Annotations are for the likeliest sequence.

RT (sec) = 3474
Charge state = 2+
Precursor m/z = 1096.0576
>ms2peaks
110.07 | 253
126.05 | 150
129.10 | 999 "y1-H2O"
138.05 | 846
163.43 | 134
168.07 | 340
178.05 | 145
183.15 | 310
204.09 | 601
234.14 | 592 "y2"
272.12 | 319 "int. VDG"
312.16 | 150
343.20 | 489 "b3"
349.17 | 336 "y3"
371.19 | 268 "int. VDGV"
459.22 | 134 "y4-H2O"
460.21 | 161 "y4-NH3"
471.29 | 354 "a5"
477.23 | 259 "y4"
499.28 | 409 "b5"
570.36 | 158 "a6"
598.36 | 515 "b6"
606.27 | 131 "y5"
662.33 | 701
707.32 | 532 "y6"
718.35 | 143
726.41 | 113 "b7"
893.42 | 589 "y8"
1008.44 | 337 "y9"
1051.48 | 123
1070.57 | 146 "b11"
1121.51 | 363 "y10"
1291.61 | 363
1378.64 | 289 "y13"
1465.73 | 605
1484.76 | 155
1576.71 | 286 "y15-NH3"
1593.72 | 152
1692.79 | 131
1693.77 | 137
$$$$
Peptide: KVDGVVQSSGILDSVTEQDSK, 0.99
Calculated monoisotopic mass: 2190.1016 Da; Mass error: -0.4 ppm; Observed mass: 2190.101 Da; Stretches of unproven order: K1-D3, G4-V5, S9-I11, S14-V15, S20-K21

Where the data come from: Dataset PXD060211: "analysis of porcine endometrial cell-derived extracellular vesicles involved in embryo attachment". The analysed material came from Sus scrofa domesticus. EVs isolated from serum-free conditioned medium of primary endometrial cells; proteins separated by 12.5% SDS-PAGE, in-gel trypsin digestion; nano-RP C18 LC (100 min gradient) on Q Exactive Plus, DDA; emPAI quantification. Sample details: strain: primary endometrial cells; material: extracellular vesicles from cell culture medium; medium: DMEM without fetal bovine serum. Protease used: trypsin.